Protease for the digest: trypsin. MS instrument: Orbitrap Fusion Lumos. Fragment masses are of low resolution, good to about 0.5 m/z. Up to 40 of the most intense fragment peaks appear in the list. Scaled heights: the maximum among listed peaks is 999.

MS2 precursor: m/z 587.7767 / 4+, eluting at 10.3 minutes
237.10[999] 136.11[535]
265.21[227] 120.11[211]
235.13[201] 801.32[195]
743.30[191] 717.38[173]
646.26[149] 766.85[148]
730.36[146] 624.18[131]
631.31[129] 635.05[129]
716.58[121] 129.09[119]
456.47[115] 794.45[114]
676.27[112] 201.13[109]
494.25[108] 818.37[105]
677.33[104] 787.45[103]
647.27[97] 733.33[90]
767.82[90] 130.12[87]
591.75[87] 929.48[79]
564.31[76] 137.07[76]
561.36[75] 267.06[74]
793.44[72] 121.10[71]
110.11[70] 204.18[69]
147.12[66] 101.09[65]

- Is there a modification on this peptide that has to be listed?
  Negative.

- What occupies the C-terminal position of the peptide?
  Lysine [K].

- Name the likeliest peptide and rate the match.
  TYVDPHTYEDPTQAVHEFAK, high

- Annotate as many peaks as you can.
  147.12 [y1]; 494.25 [y4]; 631.31 [y5]; 730.36 [y6]; 801.32 [y7]; 929.48 [y8]; 564.31 [y10^2]; 818.37 [y14^2]; 591.75 [y15^3]; 624.18 [y16^3]; 265.21 [b2]; 129.09 [y1-H2O]; 201.13 [y2-NH3]; 237.10 [a2]; 110.11 [Imm-H]; 120.11 [Imm-F]; 136.11 [Imm-Y]

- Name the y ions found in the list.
  y1, y4, y5, y6, y7, y8, y10, y14, y15 and y16.

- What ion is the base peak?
  The peak at m/z 237.10 is a2: the first 2 residues (TY), charge 1+, minus CO.